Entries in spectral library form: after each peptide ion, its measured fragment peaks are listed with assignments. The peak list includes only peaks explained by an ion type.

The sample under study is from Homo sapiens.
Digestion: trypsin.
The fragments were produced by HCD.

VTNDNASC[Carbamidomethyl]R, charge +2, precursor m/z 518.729
{173.129, 50%} = a_2, {175.119, 13%} = y_1, {183.113, 7%} = b_2-18, {201.123, 32%} = b_2, {202.082, 3%} = int(ND-28), {216.098, 10%} = int(TN), {230.077, 10%} = int(ND), {297.155, 3%} = b_3-18
{318.123, 4%} = y_2-17, {331.125, 7%} = int(TND), {335.150, 11%} = y_2, {405.152, 3%} = y_3-17, {422.182, 33%} = y_3, {460.682, 5%} = y_8-17^2, {469.195, 5%} = y_8^2, {493.219, 30%} = y_4
{590.237, 6%} = y_5-17, {607.262, 52%} = y_5, {705.264, 4%} = y_6-17, {722.288, 43%} = y_6, {819.306, 16%} = y_7-17, {836.332, 100%} = y_7, {919.368, 4%} = y_8-18, {920.356, 13%} = y_8-17
{937.380, 38%} = y_8
Posterior probability: 99%

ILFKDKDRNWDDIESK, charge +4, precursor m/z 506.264
{120.081, 43%} = Imm-F, {129.103, 100%} = y_1-18, {130.086, 18%} = y_1-17, {147.113, 24%} = y_1, {199.180, 64%} = a_2, {227.175, 14%} = b_2, {234.145, 65%} = y_2, {345.178, 16%} = y_3-18
{476.273, 16%} = y_4, {550.274, 24%} = y_13^3, {599.292, 81%} = y_14^3, {636.986, 82%} = y_15^3, {703.341, 17%} = y_11^2, {752.343, 14%} = y_12-17^2, {760.851, 58%} = y_12^2, {773.886, 25%} = b_12^2
{824.899, 34%} = y_13^2
Posterior probability: 99%